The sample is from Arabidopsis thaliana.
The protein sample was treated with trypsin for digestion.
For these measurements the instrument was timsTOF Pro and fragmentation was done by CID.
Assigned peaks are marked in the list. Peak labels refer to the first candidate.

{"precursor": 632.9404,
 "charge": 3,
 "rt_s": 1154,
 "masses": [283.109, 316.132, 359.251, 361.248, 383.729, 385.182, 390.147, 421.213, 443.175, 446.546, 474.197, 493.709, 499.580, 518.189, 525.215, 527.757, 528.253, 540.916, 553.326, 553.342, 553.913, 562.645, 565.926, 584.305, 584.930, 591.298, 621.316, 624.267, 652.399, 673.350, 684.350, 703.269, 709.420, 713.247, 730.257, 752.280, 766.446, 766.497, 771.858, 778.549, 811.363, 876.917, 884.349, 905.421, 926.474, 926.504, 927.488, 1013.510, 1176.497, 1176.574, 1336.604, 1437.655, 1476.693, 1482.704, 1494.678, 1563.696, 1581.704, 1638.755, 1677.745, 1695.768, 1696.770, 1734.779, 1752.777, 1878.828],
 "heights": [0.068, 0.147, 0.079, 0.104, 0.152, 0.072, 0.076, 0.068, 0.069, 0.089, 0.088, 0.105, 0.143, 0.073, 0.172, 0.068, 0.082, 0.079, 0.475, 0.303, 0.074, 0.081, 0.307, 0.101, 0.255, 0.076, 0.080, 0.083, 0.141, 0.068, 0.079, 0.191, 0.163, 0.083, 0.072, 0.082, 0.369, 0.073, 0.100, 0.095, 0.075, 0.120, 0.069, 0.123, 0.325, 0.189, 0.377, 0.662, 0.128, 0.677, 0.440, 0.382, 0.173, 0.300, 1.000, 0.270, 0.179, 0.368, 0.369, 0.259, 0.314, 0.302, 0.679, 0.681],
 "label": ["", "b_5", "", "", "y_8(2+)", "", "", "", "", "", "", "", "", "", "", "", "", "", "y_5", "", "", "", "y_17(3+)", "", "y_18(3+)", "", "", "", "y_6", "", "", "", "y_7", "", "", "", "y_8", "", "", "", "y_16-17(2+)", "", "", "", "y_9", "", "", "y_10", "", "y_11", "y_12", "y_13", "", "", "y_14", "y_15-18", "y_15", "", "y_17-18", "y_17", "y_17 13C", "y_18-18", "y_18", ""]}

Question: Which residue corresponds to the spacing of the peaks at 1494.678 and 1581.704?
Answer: The step is 87.026; serine (S) has residue mass 87.032 and matches it.

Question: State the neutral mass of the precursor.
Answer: 1895.799 Da, which is the difference m/z − 1.00728 multiplied by 3.

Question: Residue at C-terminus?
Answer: Arginine, symbol R.

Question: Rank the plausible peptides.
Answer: SGGGGSGTC[Carbamidomethyl]YSC[Carbamidomethyl]GGVGHIAR - very high